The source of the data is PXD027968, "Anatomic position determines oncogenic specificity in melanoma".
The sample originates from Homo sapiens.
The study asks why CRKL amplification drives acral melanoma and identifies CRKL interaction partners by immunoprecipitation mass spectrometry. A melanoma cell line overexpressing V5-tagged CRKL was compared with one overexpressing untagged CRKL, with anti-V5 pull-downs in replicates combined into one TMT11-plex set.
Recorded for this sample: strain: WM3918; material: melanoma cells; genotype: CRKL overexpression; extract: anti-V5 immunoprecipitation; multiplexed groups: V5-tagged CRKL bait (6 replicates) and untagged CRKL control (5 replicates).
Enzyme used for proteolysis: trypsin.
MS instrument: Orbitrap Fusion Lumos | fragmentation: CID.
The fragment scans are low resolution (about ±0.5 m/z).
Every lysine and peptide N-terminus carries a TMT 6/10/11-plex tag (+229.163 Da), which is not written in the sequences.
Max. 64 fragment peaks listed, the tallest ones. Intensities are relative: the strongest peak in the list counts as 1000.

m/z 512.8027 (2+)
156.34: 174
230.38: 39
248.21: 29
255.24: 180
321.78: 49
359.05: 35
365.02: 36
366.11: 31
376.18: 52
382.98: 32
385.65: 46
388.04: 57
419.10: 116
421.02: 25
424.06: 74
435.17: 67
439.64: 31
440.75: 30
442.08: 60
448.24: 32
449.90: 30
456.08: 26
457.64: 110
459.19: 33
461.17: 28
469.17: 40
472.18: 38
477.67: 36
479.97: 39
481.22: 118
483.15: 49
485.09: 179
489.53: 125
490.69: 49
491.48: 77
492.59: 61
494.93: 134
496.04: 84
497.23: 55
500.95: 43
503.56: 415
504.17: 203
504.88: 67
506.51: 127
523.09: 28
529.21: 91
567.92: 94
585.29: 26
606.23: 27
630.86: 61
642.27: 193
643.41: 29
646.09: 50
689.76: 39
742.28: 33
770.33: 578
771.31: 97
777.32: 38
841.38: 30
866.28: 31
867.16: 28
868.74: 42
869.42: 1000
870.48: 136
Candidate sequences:
* ELGIQVH: high
Mods: only the fixed ones
Molecular formula: C43[13C]4H78N11[15N]O13
Intensity explained: 46%
Bonds covered: 6 of 6
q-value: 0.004
Protein match: Probable ATP-dependent RNA helicase DDX27 (DDX27, Q96GQ7)
Protein positions: 269-275
Organism: Homo sapiens
Measured neutral mass: 1023.591 Da
Specificity: one end was not made by the enzyme
Stretches of unproven order: none
Peak identities:
- 255.24: y2
- 359.05: b1
- 472.18: b2
- 529.21: b3
- 642.27: b4
- 770.33: b5
- 869.42: b6
- 503.56: parent-H2O(2+)
- 643.41: b4+i
- 771.31: b5+i
- 870.48: b6+i